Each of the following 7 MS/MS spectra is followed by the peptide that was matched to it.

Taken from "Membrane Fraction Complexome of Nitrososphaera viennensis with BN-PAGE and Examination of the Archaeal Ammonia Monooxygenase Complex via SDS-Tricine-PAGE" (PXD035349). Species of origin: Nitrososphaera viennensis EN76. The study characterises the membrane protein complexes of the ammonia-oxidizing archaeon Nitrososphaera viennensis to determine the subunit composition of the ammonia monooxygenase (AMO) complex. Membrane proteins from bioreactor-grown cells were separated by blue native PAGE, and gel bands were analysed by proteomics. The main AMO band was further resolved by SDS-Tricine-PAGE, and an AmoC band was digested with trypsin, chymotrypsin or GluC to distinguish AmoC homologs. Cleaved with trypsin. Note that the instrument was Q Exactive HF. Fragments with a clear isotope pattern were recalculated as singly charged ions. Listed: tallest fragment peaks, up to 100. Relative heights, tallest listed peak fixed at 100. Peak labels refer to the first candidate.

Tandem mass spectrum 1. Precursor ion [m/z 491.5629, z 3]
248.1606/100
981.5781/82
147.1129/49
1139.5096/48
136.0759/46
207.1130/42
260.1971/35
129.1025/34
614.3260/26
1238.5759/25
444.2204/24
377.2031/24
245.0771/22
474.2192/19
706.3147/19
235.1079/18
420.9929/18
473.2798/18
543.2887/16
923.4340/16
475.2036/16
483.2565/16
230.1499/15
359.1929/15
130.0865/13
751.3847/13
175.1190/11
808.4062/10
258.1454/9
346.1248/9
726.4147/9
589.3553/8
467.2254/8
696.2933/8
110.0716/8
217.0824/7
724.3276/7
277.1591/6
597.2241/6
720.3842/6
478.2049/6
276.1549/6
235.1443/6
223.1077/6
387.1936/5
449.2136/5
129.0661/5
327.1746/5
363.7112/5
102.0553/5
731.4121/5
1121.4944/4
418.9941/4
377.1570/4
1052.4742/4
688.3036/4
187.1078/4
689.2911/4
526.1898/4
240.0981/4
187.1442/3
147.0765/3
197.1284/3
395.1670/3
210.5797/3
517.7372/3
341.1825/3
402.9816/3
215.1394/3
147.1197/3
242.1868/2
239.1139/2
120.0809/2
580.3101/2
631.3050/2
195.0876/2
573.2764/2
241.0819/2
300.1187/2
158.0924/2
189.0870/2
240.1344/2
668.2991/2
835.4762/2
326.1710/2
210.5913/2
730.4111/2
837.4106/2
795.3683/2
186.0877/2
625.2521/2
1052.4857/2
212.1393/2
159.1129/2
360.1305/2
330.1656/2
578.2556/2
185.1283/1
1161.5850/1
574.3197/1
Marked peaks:
| m/z | ion |
|---|---|
| 175.1190 | y1 +R |
| 444.2204 | y4 +GPD |
| 543.2887 | y5 +V |
| 614.3260 | y6 +A |
| 751.3847 | y7 +H |
| 808.4062 | y8 +G |
| 923.4340 | y9 +D |
| 1052.4742 | y10 +E |
| 1139.5096 | y11 +S |
| 1238.5759 | y12 +V |
| 235.1079 | b2 +AY |
| 158.0924 | y1-NH3 |
| 517.7372 | y10-H2O^2+ |
| 1121.4944 | y11-H2O |
| 207.1130 | a2 |
| 102.0553 | imm(E) |
| 110.0716 | imm(H) |
| 136.0759 | imm(Y) |
Best hit: AYVSEDGHAVGPDR [secure, 99%]
Chemical formula: C62H93N19O23
Explained intensity: 30%
Protein match: Thiol-disulfide isomerase (NVIE_022770, A0A060HM42)
Precursor neutral mass: 1471.667 Da

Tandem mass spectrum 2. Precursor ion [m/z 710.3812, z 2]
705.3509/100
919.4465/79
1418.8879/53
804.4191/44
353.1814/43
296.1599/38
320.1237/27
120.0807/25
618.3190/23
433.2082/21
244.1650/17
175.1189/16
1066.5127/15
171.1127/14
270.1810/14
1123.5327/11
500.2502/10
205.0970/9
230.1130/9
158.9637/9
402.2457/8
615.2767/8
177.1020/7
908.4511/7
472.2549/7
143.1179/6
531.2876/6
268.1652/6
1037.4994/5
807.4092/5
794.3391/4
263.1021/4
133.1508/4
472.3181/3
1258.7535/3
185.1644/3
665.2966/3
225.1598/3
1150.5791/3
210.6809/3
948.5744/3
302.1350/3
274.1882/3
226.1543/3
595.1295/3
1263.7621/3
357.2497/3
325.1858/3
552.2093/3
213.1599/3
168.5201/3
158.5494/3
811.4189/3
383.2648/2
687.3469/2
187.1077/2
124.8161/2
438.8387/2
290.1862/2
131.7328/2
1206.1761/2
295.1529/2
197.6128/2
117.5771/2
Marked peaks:
| m/z | ion |
|---|---|
| 244.1650 | y2 +PK |
| 357.2497 | y3 +I |
| 807.4092 | y7 |
| 908.4511 | y8 +T |
| 1037.4994 | y9 +E |
| 1150.5791 | y10 +L |
| 171.1127 | b2 +GL |
| 270.1810 | b3 +V |
| 383.2648 | b4 +L |
| 226.1543 | y2-H2O |
| 143.1179 | a2 |
| 120.0807 | imm(F) |
Best hit: GLVLETGFMDIPK [probable, 90%]
Chemical formula: C65H106N14O19S
Explained intensity: 14%
Protein match: Uncharacterized protein (NVIE_029440, A0A060HW07)
Precursor neutral mass: 1418.748 Da

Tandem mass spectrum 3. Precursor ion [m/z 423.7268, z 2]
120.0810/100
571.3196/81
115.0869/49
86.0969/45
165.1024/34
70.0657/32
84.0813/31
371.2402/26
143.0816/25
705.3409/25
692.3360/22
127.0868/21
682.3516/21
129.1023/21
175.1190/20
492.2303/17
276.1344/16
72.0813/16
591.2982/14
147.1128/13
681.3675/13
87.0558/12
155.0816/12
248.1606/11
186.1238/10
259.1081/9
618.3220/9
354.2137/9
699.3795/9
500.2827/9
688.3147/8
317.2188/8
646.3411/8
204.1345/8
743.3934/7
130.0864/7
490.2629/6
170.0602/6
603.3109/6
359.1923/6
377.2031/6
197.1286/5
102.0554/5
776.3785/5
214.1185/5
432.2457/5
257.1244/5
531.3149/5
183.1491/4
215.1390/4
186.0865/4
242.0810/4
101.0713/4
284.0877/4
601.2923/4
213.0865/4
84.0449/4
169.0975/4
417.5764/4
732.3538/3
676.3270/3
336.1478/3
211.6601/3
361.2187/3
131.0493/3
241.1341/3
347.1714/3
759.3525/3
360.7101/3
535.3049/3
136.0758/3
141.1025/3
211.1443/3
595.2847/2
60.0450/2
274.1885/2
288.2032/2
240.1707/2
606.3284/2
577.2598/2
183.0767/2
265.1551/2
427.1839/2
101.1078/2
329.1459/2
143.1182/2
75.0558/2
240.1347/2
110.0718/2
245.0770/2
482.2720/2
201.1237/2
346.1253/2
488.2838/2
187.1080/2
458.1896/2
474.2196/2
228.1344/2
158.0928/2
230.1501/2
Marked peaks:
| m/z | ion |
|---|---|
| 175.1190 | y1 +R |
| 274.1885 | y2 +V |
| 371.2402 | y3 +P |
| 500.2827 | y4 +E |
| 571.3196 | y5 +A |
| 699.3795 | y6 +Q |
| 276.1344 | b2 +FQ |
| 347.1714 | b3 +A |
| 158.0928 | y1-NH3 |
| 354.2137 | y3-NH3 |
| 482.2720 | y4-H2O |
| 681.3675 | y6-H2O |
| 682.3516 | y6-NH3 |
| 259.1081 | b2-NH3 |
| 329.1459 | QAE internal |
| 70.0657 | imm(P) |
| 72.0813 | imm(V) |
| 84.0449 | imm(E-H2O) |
| 101.0713 | imm(Q) |
| 102.0554 | imm(E) |
| 120.0810 | imm(F) |
Best hit: FQAEPVR [secure, 99%]
Chemical formula: C38H59N11O11
Explained intensity: 39%
Protein match: Cation diffusion facilitator family transporter (NVIE_027100, A0A060HNE9)
Precursor neutral mass: 845.439 Da

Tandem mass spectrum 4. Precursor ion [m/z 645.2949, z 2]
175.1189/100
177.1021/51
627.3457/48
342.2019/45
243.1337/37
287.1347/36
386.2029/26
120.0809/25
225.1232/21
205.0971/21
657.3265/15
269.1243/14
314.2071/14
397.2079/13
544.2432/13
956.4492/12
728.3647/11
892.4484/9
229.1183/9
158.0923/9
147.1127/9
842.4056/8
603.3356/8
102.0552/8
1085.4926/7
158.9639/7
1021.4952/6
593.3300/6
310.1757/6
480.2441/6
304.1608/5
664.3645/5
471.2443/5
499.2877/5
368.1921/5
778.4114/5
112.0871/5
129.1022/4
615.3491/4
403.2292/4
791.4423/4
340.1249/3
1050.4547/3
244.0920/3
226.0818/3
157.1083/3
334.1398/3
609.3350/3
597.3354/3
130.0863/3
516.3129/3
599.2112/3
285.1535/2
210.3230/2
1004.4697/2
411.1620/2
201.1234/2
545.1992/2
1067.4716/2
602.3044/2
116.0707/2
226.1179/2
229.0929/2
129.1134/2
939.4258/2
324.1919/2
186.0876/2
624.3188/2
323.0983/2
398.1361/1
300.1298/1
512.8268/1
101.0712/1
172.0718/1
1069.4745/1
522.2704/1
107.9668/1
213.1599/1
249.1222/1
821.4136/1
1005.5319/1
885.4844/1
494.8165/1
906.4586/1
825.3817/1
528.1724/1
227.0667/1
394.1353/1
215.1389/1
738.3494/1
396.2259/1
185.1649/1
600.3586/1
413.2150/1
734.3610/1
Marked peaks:
| m/z | ion |
|---|---|
| 147.1127 | y1 +K |
| 310.1757 | y2 +Y |
| 397.2079 | y3 +S |
| 544.2432 | y4 +M(ox) |
| 657.3265 | y5 +L |
| 728.3647 | y6 +A |
| 842.4056 | y7 +N |
| 956.4492 | y8 +N |
| 1085.4926 | y9 +E |
| 205.0971 | b2 +GF |
| 334.1398 | b3 +E |
| 129.1022 | y1-H2O |
| 130.0863 | y1-NH3 |
| 480.2441 | y4-CH4SO |
| 593.3300 | y5-CH4SO |
| 664.3645 | y6-CH4SO |
| 778.4114 | y7-CH4SO |
| 825.3817 | y7-NH3 |
| 892.4484 | y8-CH4SO |
| 939.4258 | y8-NH3 |
| 1021.4952 | y9-CH4SO |
| 545.1992 | b5-NH3 |
| 177.1021 | a2 |
| 300.1298 | NNA internal |
| 398.1361 | M(ox)SY internal |
| 413.2150 | NNAL internal |
| 102.0552 | imm(E) |
| 120.0809 | imm(F) |
Best hit: GFENNALM(ox)SYK [secure, 99%]
Chemical formula: C56H84N14O19S
Explained intensity: 34%
Protein match: Uncharacterized protein (NVIE_001500, A0A060HFG1)
Precursor neutral mass: 1288.575 Da

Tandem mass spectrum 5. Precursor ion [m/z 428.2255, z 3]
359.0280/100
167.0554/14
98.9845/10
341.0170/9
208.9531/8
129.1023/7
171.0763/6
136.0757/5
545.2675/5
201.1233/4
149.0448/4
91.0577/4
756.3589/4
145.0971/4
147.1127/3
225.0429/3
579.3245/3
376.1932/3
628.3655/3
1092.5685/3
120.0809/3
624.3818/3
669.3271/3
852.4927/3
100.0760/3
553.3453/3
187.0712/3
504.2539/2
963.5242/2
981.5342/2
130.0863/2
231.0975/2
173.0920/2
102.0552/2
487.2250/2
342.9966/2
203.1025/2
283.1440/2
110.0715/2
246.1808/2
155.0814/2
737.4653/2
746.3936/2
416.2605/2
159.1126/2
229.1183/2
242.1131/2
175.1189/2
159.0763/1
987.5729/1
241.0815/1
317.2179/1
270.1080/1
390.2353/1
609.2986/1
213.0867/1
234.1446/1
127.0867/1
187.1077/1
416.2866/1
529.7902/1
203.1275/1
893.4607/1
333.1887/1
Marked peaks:
| m/z | ion |
|---|---|
| 147.1127 | y1 +K |
| 246.1808 | y2 +V |
| 317.2179 | y3 +A |
| 159.1126 | y3^2+ |
| 416.2866 | y4 +V |
| 553.3453 | y5 +H |
| 624.3818 | y6 +A |
| 737.4653 | y7 +L |
| 852.4927 | y8 +D |
| 981.5342 | y9 +E |
| 173.0920 | b2 +AT |
| 129.1023 | y1-H2O |
| 130.0863 | y1-NH3 |
| 963.5242 | y9-H2O |
| 1092.5685 | y10-H2O |
| 155.0814 | b2-H2O |
| 145.0971 | a2 |
| 102.0552 | imm(E) |
| 110.0715 | imm(H) |
Best hit: ATEEDLAHVAVK [probable, 90%]
Chemical formula: C55H91N15O20
Explained intensity: 17%
Protein match: Acetoacetyl-CoA thiolase (NVIE_020330, A0A060HM92)
Precursor neutral mass: 1281.655 Da

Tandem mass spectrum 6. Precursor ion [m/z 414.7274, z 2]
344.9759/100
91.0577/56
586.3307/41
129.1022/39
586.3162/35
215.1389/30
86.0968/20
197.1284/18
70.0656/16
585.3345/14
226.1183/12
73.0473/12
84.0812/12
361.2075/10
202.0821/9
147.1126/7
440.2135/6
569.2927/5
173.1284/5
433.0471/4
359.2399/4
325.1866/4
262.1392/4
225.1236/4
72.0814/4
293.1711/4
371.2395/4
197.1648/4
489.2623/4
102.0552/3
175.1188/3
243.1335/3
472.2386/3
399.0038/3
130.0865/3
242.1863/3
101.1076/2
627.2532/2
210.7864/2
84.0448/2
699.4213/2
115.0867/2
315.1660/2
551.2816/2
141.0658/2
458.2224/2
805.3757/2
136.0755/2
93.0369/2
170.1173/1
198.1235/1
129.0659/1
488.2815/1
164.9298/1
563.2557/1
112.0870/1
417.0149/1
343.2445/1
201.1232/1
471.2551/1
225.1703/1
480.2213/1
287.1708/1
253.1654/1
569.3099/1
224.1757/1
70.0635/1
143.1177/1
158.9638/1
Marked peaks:
| m/z | ion |
|---|---|
| 147.1126 | y1 +K |
| 262.1392 | y2 +D |
| 361.2075 | y3 +V |
| 489.2623 | y4 +Q |
| 586.3162 | y5 +P |
| 243.1335 | b2 +EL |
| 129.1022 | y1-H2O |
| 130.0865 | y1-NH3 |
| 471.2551 | y4-H2O |
| 472.2386 | y4-NH3 |
| 569.2927 | y5-NH3 |
| 225.1236 | b2-H2O |
| 102.0552 | a1 |
| 215.1389 | a2 |
| 325.1866 | PQV internal |
| 440.2135 | PQVD internal |
| 70.0656 | imm(P) |
| 72.0814 | imm(V) |
| 84.0448 | imm(E-H2O) |
| 84.0812 | imm(K-NH3) |
| 86.0968 | imm(L/I) |
| 101.1076 | imm(K) |
Best hit: ELPQVDK [secure, 99%]
Chemical formula: C36H61N9O13
Explained intensity: 39%
Protein match: Putative beta-lactamase domain protein (NVIE_022830, A0A060HIZ0)
Precursor neutral mass: 827.440 Da

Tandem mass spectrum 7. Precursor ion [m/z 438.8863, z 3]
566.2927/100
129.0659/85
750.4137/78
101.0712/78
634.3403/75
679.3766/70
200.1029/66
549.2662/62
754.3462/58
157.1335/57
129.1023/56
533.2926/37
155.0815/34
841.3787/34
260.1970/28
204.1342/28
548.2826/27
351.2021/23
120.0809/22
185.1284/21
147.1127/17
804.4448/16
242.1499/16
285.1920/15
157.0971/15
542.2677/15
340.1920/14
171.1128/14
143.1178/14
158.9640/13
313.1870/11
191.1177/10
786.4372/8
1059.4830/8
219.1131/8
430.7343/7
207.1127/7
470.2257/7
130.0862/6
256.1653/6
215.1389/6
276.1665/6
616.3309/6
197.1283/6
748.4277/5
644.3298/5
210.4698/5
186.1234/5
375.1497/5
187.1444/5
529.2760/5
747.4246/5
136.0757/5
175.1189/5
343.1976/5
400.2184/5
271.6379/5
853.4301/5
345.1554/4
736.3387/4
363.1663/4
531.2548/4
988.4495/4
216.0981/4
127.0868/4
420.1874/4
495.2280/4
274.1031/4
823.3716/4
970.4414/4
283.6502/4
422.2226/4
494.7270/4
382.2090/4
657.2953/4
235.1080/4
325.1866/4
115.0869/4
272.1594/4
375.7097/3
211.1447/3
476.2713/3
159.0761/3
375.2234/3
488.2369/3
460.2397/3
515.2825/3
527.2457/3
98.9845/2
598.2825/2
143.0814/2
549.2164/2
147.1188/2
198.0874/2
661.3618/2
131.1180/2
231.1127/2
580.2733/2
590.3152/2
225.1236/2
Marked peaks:
| m/z | ion |
|---|---|
| 175.1189 | y1 +R |
| 276.1665 | y2 +T |
| 542.2677 | y4 +HE |
| 271.6379 | y4^2+ |
| 657.2953 | y5 +D |
| 754.3462 | y6 +P |
| 841.3787 | y7 +S |
| 988.4495 | y8 +F |
| 494.7270 | y8^2+ |
| 1059.4830 | y9 +A |
| 157.0971 | b2 +GV |
| 256.1653 | b3 +V |
| 736.3387 | y6-H2O |
| 823.3716 | y7-H2O |
| 970.4414 | y8-H2O |
| 129.1023 | a2 |
| 120.0809 | imm(F) |
| 495.2280 | y8^2+ M+1 |
Best hit: GVVAFSPDHETR [secure, 99%]
Chemical formula: C57H87N17O19
Explained intensity: 17%
Protein match: Putative digeranylgeranylglycerophospholipid reductase (NVIE_012510, A0A060HFV5)
Precursor neutral mass: 1313.637 Da